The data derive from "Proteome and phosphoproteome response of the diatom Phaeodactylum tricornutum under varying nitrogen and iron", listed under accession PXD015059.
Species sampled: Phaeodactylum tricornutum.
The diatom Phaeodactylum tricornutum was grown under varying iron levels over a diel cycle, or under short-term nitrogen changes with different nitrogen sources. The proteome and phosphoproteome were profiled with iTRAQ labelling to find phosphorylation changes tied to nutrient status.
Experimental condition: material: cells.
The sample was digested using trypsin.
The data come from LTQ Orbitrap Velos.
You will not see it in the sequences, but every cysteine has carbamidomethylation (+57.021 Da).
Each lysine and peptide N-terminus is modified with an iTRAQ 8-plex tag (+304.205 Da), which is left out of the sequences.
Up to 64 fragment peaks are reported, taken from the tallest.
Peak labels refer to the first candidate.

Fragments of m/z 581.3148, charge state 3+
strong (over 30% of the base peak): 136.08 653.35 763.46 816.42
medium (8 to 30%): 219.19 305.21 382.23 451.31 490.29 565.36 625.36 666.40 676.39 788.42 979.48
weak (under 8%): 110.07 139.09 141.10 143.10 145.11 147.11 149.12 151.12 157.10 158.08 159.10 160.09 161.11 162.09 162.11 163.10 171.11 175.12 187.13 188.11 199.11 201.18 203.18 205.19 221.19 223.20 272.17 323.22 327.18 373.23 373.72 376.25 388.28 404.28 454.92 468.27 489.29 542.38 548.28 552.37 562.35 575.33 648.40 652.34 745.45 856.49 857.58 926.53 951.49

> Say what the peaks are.
imm(Y) = 136.08, internal PT-CO = 171.11, internal PT = 199.11, tag ion = 305.21, y4-H2O++ = 373.23, y4-NH3++ = 373.72, b1+ = 376.25, y4++ = 382.23, y1+ = 451.31, b2+ = 490.29, y2+ = 565.36, a3+ = 625.36, y3-H2O+ = 648.40, b3+ = 653.35, y3+ = 666.40, y4-H2O+ = 745.45, y4+ = 763.46, a4+ = 788.42, b4+ = 816.42, y5+ = 926.53, a5+ = 951.49, b5+ = 979.48

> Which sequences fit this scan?
ANYYYPTNK
P(correct): 0.99

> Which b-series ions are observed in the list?
b1, b2, b3, b4 and b5.

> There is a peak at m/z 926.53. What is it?
The peak at m/z 926.53 is the ion y5+, which here means the last 5 residues (YPTNK), charge 1+.

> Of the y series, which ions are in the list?
y1, y2, y3, y4 and y5.

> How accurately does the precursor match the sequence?
A theoretical m/z of 581.3172 puts the error at -4.1 ppm.